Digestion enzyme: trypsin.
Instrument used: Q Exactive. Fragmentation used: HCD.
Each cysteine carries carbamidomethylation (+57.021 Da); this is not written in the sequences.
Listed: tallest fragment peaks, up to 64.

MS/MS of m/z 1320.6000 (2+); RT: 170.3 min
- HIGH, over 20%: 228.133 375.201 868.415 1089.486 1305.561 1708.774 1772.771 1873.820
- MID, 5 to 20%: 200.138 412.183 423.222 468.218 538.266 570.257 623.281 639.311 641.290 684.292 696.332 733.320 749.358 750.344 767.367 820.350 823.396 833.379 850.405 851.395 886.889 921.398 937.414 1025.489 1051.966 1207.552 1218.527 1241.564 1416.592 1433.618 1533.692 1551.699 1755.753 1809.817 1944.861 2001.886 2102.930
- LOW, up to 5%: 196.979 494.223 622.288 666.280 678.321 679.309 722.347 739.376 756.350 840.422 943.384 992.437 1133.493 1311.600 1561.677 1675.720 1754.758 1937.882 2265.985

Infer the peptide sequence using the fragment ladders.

Precursor at m/z 1320.6000 and 2+, hence neutral mass 2639.185 Da.

y ions read from the C-terminal end; the starting point is water plus a proton (19.018):
y? 423.222: +404.204 = a gap, left open
y? 570.257: +147.035 = M(+15.99)
y? 733.320: +163.063 = Y
y? 820.350: +87.030 = S
y? 921.398: +101.048 = T
y? 992.437: +71.039 = A
y? 1089.486: +97.049 = P
y? 1218.527: +129.041 = E
y? 1305.561: +87.034 = S
y? 1433.618: +128.057 = Q
y? 1561.677: +128.059 = Q
y? 1675.720: +114.043 = N
y? 1772.771: +97.051 = P
y? 1873.820: +101.049 = T
y? 1944.861: +71.041 = A
y? 2001.886: +57.025 = G
y? 2102.930: +101.044 = T
y? 2265.985: +163.055 = Y
Step from the last y ion to MH+: 374.21 = a gap, left open

b ions in order from the N-terminus, measured from a proton (1.007):
b2 228.133: +227.126 = a gap consistent with A + R, or L/I + N, or Q + V
b3 375.201: +147.068 = F
b4 538.266: +163.065 = Y
b5 639.311: +101.045 = T
b6 696.332: +57.021 = G
b7 767.367: +71.035 = A
b8 868.415: +101.048 = T
b? 1551.699: +683.284 = a gap, left open

Combined: <gap 227.126>FYTGATPNQQSEPATSYM[+15.9949]<gap 404.204>. These steps give only the mass of each gap.

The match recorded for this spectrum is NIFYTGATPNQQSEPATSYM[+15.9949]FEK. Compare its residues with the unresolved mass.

NI accounts for the 227.126 gap (calc. 227.127).
FEK accounts for the 404.204 gap (calc. 404.206).
Total: 2639.185 Da calculated, 2639.185 Da from the precursor.

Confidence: 99%
Peak annotations: 1772.771: y15+, 1089.486: y9+, 375.201: b3+, 1708.774: y15-CH4SO+, 868.415: b8+, 1873.820: y16+, 228.133: b2+, 1305.561: y11+, 1025.489: y9-CH4SO+, 850.405: b8-H2O+, 820.350: y6+, 851.395: b8-NH3+, 2001.886: y18+, 767.367: b7+, 200.138: a2+, 886.889: y15++, 921.398: y7+, 2102.930: y19+, 750.344: b7-NH3+, 639.311: b5+, 570.257: y4+, 538.266: b4+, 1218.527: y10+, 733.320: y5+, 1755.753: y15-NH3+, 1433.618: y12+, 423.222: y3+, 937.414: y16++, 684.292: PNQQSE internal, 749.358: b7-H2O+, 1944.861: y17+, 1551.699: b14+, 1809.817: y16-CH4SO+, 468.218: PNQQ internal, 1051.966: y19++, 1533.692: b14-H2O+, 1241.564: y11-CH4SO+, 1416.592: y12-NH3+, 696.332: b6+, 412.183: FYT internal, 1754.758: y15-H2O+, 1561.677: y13+, 840.422: a8+, 679.309: b6-NH3+, 678.321: b6-H2O+, 1937.882: y18-CH4SO+, 1133.493: y20++, 622.288: b5-NH3+, 992.437: y8+, 756.350: y6-CH4SO+, 1311.600: prec-H2O++, 739.376: a7+, 2265.985: y20+, 1675.720: y14+